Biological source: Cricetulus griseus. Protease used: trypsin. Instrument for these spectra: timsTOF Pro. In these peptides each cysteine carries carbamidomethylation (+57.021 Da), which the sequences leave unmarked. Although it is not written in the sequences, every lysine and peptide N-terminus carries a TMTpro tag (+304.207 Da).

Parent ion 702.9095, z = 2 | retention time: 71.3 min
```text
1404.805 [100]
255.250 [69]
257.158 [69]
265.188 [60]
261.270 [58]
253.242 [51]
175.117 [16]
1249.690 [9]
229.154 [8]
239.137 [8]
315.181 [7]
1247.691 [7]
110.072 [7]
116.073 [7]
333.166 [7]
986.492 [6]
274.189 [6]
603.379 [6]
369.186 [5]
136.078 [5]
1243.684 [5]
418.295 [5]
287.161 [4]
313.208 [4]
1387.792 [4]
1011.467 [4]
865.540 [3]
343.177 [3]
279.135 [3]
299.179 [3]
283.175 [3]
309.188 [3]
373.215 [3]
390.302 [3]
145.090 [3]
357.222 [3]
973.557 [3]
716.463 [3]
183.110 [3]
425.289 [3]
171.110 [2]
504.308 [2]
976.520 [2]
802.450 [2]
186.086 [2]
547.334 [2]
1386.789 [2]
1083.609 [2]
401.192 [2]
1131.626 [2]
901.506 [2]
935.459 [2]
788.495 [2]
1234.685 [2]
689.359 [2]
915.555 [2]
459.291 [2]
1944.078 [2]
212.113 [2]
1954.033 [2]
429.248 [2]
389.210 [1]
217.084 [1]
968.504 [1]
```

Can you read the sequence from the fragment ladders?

With m/z 702.9095 and charge 2+, the precursor has a neutral mass of 1403.804 Da.

Reading from the C-terminal end, the y series starts at water plus a proton (19.018):
y1 175.117: +156.099 = R
y2 274.189: +99.072 = V
y3 389.210: +115.021 = D
y ion 689.359: +300.149 = a gap (residues unknown)
y ion 802.450: +113.091 = L/I
y ion 901.506: +99.056 = V
Last y ion to whole peptide (MH+): 503.31 = possibly A + Q, after taking off the terminal +304.21

For the b series, read from the N-terminus and start from a proton (1.007):
b2 504.308: +503.301 = possibly A + Q, after taking off the terminal +304.21
b3 603.379: +99.071 = V
b4 716.463: +113.084 = L/I
b6 915.555: +199.092 = possibly A + Q
b8 1131.626: +216.071 = possibly D + T, or E + S
Remainder from the last b ion to MH+ minus water: 255.18 = possibly R + V

Joining the ladders at b 915.555 and y 389.210: 101.05 = T

What the steps support is {503.301}VL{199.092}TDVR; they leave the rest open. L is written for L/I.

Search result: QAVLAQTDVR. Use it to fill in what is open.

503.301 = (tmtpro)-QA (calculated 503.303)
199.092 = AQ (calculated 199.096)
Total: 1403.806 Da calculated, 1403.804 Da from the precursor.

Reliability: 99%
Assignments: 175.117: y1, 274.189: y2, 389.210: y3, 689.359: y6, 802.450: y7, 901.506: y8, 504.308: b2, 603.379: b3, 716.463: b4, 915.555: b6, 1131.626: b8, 257.158: y2-NH3, 1404.805: prec